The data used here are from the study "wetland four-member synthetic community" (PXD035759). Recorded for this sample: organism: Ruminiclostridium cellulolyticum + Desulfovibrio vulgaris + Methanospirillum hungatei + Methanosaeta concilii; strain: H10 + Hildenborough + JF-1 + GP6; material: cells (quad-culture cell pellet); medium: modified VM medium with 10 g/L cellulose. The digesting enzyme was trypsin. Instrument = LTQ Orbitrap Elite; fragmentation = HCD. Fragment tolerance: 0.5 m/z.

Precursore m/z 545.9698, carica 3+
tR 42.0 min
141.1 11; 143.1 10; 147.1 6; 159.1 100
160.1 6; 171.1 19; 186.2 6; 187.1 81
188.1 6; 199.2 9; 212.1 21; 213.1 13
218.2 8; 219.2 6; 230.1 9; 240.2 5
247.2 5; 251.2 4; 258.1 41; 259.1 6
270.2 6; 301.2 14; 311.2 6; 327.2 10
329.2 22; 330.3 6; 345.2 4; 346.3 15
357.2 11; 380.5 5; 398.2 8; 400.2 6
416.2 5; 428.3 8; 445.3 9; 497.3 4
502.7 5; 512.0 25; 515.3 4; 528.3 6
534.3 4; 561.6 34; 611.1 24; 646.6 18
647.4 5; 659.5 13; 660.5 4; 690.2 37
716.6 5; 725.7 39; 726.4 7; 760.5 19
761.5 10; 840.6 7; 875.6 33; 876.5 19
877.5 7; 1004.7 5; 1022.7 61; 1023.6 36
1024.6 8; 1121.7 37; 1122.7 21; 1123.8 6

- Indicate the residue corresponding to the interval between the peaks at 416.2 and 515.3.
  The distance between the peaks is 99.1, which fits the residue mass of valine (V), 99.1.

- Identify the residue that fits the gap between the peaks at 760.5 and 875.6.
  It works out to 115.1, which fits aspartate (D) (residue mass 115.0).

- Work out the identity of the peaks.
  147.1 is y1, 218.2 is y2, 346.3 is y3, 445.3 is y4, 659.5 is y6, 760.5 is y7, 875.6 is y8, 1022.7 is y9, 512.0 is y9++, 1121.7 is y10, 561.6 is y10++, 611.1 is y11++, 646.6 is y12++, 690.2 is y13++, 725.7 is y14++, 187.1 is b2, 258.1 is b3, 345.2 is b4, 416.2 is b5, 515.3 is b6, 329.2 is y3-NH3, 528.3 is y5-H2O, 716.6 is y14-H2O++, 240.2 is b3-H2O, 327.2 is b4-H2O, 398.2 is b5-H2O, 497.3 is b6-H2O, 159.1 is a2, 230.1 is a3, 660.5 is y6 iso1, 761.5 is y7 iso1, 1023.6 is y9 iso1, 1122.7 is y10 iso1

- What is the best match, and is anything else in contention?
  DAASAVVFDTLTVKAK
Reliability: confident, 99%

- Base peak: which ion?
  What appears at m/z 159.1 is a2, namely the first 2 residues (DA), charge 1+, minus CO.

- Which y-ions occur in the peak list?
  y1, y2, y3, y4, y6, y7, y8, y9, y10, y11, y12, y13 and y14.

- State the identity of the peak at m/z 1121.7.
  Ion y10 is the peak at m/z 1121.7: the last 10 residues (VFDTLTVKAK), charge 1+.